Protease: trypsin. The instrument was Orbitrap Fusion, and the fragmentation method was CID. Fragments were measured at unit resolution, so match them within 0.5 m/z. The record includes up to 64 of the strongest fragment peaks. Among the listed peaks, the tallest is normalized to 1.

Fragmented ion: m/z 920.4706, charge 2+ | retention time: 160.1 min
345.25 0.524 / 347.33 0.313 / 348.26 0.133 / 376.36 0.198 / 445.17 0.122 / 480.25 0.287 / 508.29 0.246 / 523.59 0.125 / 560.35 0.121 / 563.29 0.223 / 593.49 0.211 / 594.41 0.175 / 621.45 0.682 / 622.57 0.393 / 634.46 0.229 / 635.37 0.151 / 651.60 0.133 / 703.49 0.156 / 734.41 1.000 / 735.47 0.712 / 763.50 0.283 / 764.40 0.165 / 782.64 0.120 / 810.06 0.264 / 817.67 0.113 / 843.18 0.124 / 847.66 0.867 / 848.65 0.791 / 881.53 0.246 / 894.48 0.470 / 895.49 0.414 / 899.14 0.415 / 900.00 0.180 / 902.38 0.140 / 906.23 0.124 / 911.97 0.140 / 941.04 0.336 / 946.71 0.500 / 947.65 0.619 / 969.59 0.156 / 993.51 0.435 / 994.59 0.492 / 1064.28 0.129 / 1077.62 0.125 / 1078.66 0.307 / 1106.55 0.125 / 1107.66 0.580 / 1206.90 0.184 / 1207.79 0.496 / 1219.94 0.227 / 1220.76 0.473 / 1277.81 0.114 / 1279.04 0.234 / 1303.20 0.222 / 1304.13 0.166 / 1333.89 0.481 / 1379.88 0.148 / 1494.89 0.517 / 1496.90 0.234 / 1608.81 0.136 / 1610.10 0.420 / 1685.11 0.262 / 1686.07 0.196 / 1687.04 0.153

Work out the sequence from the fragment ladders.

Precursor at m/z 920.4706 and 2+, hence neutral mass 1838.927 Da.

y series, read from the C-terminus, beginning at water plus a proton (19.018):
y 347.33: +328.31 = an unassigned stretch
y 563.29: +215.96 = a gap that may be D + T, or E + S (this step gives no order)
y 634.46: +71.17 = A
y 763.50: +129.04 = E
y 894.48: +130.98 = M
y 993.51: +99.03 = V
y 1106.55: +113.04 = L/I
The last y ion falls 733.38 short of MH+, which corresponds to a gap that may be F + K(+229.16), or K(+229.16) + M(+15.99), after taking off the terminal +229.16 (this step gives no order)

Take a proton (1.007) as the start and read the b series from the N-terminus:
b1 345.25: +344.24 = D with the terminal +229.16
b2 508.29: +163.04 = Y
b3 621.45: +113.16 = L/I
b4 734.41: +112.96 = L/I
b5 847.66: +113.25 = L/I
b6 946.71: +99.05 = V
b7 1077.62: +130.91 = M
b8 1206.90: +129.28 = E
b9 1277.81: +70.91 = A
b 1608.81: +331.00 = an unassigned stretch
Step from the final b ion to the whole peptide (MH+ - H2O): 213.11 = a gap that may be G + R, or N + V (this step gives no order)

Given the precursor mass, the b ion at 1608.81 and the y ion at 347.33 break bonds that are 115.20 apart: D

From these steps alone: (tmt)-DYLLLVMEA(215.96 Da)D(213.11 Da). Any L could be I.

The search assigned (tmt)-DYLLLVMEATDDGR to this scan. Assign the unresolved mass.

- TD: calculated 216.075, observed 215.96
- GR: calculated 213.123, observed 213.11
Calculated mass 1838.929 Da; observed 1838.927 Da.

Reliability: confident
Assigned peaks:
ion	m/z
b1	345.25
y3	347.33
a2	480.25
b2	508.29
y5	563.29
a3	593.49
b3	621.45
y6	634.46
b4	734.41
y7	763.50
y7 iso1	764.40
b5	847.66
y8	894.48
b6	946.71
y9	993.51
b7	1077.62
y10	1106.55
b8	1206.90
b9	1277.81
b12	1608.81